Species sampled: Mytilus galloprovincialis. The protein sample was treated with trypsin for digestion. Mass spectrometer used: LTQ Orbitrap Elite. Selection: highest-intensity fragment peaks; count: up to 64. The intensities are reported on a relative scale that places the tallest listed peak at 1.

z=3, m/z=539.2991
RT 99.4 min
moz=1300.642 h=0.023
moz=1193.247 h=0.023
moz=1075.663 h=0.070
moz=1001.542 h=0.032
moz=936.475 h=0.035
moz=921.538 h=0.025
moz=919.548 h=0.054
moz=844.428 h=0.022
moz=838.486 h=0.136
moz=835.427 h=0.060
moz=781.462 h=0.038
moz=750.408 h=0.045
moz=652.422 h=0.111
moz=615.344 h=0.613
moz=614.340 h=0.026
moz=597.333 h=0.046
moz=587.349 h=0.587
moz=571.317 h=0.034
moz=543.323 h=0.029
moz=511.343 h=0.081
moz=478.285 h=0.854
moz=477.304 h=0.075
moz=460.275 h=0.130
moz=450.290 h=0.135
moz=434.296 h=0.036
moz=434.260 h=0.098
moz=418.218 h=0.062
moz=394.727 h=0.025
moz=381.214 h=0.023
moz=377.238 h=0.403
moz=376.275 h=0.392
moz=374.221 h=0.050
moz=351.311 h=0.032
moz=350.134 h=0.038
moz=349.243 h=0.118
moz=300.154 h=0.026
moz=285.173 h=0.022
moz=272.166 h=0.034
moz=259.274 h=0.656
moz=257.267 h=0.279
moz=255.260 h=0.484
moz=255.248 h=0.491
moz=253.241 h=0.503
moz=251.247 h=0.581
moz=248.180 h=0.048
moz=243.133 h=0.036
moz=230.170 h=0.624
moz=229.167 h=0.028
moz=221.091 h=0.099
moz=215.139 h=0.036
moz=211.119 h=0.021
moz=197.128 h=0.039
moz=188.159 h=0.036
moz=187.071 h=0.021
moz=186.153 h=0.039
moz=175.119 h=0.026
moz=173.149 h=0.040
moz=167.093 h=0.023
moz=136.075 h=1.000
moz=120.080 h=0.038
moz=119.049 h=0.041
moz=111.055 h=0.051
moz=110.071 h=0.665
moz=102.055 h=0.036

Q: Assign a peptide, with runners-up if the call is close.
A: [+229.1629]-FTHYGEIYK[+229.1629] [99%]

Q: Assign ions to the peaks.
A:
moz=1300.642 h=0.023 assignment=unknown
moz=1193.247 h=0.023 assignment=unknown
moz=1075.663 h=0.070 assignment=unknown
moz=1001.542 h=0.032 assignment=y6
moz=936.475 h=0.035 assignment=unknown
moz=921.538 h=0.025 assignment=unknown
moz=919.548 h=0.054 assignment=unknown
moz=844.428 h=0.022 assignment=unknown
moz=838.486 h=0.136 assignment=y5
moz=835.427 h=0.060 assignment=b5
moz=781.462 h=0.038 assignment=y4
moz=750.408 h=0.045 assignment=unknown
moz=652.422 h=0.111 assignment=y3
moz=615.344 h=0.613 assignment=b3
moz=614.340 h=0.026 assignment=unknown
moz=597.333 h=0.046 assignment=b3-H2O
moz=587.349 h=0.587 assignment=a3
moz=571.317 h=0.034 assignment=unknown
moz=543.323 h=0.029 assignment=unknown
moz=511.343 h=0.081 assignment=unknown
moz=478.285 h=0.854 assignment=b2
moz=477.304 h=0.075 assignment=unknown
moz=460.275 h=0.130 assignment=b2-H2O
moz=450.290 h=0.135 assignment=a2
moz=434.296 h=0.036 assignment=unknown
moz=434.260 h=0.098 assignment=unknown
moz=418.218 h=0.062 assignment=b5²⁺
moz=394.727 h=0.025 assignment=unknown
moz=381.214 h=0.023 assignment=unknown
moz=377.238 h=0.403 assignment=b1
moz=376.275 h=0.392 assignment=y1
moz=374.221 h=0.050 assignment=unknown
moz=351.311 h=0.032 assignment=unknown
moz=350.134 h=0.038 assignment=int YGE
moz=349.243 h=0.118 assignment=a1
moz=300.154 h=0.026 assignment=int GEI
moz=285.173 h=0.022 assignment=unknown
moz=272.166 h=0.034 assignment=unknown
moz=259.274 h=0.656 assignment=unknown
moz=257.267 h=0.279 assignment=unknown
moz=255.260 h=0.484 assignment=unknown
moz=255.248 h=0.491 assignment=unknown
moz=253.241 h=0.503 assignment=unknown
moz=251.247 h=0.581 assignment=unknown
moz=248.180 h=0.048 assignment=unknown
moz=243.133 h=0.036 assignment=int EI
moz=230.170 h=0.624 assignment=cleaved tag
moz=229.167 h=0.028 assignment=unknown
moz=221.091 h=0.099 assignment=int YG
moz=215.139 h=0.036 assignment=int EI-CO
moz=211.119 h=0.021 assignment=unknown
moz=197.128 h=0.039 assignment=unknown
moz=188.159 h=0.036 assignment=unknown
moz=187.071 h=0.021 assignment=int GE
moz=186.153 h=0.039 assignment=unknown
moz=175.119 h=0.026 assignment=unknown
moz=173.149 h=0.040 assignment=unknown
moz=167.093 h=0.023 assignment=unknown
moz=136.075 h=1.000 assignment=imm(Y)
moz=120.080 h=0.038 assignment=imm(F)
moz=119.049 h=0.041 assignment=unknown
moz=111.055 h=0.051 assignment=unknown
moz=110.071 h=0.665 assignment=imm(H)
moz=102.055 h=0.036 assignment=imm(E)

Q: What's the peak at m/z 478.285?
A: m/z 478.285 corresponds to b2, i.e. the first 2 residues (FT), charge 1+.

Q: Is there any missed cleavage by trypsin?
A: Zero.

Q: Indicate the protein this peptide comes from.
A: G8 domain-containing protein (MGAL_10B035197, A0A8B6DQH2), residues 384 to 392.

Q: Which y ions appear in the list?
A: y1, y3, y4, y5 and y6.